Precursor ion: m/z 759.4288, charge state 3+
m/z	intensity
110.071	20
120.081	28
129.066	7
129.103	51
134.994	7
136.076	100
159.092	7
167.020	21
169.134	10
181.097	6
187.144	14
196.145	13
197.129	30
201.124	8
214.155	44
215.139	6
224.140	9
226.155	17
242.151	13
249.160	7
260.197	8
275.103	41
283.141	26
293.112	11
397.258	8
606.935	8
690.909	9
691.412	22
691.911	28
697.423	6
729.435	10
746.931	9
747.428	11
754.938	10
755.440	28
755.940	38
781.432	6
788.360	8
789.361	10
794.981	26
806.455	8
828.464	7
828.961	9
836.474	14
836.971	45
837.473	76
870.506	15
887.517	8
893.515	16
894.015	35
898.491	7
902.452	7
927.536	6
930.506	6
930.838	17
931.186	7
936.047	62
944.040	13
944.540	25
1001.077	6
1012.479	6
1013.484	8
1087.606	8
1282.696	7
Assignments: [(260.197, "y2+"), (397.258, "y3+"), (794.981, "y14++"), (887.517, "y16++"), (936.047, "y17++"), (293.112, "b2+"), (927.536, "y17-NH3++"), (275.103, "b2-H2O+"), (283.141, "PGQ internal"), (110.071, "immonium H"), (136.076, "immonium Y")]
Leading candidate: (ac)-SYIPGQPVTAVVQRVEIHKL
Confidence: very likely
Monoisotopic mass: 2275.2689 Da; Error: -1.9 ppm; Intensity explained: 27%; Cleavages seen: 6 of 19; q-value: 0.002; Source protein: Tax1-binding protein 3 (TAX1BP3, O14907); Protein positions: 2-21; Measured neutral mass: 2275.265 Da

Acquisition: Species listed for the study: Escherichia coli and Homo sapiens. The sample: strain: A549; material: cells. Protease: none. Acquisition details: instrument Orbitrap Exploris 480, fragmentation HCD.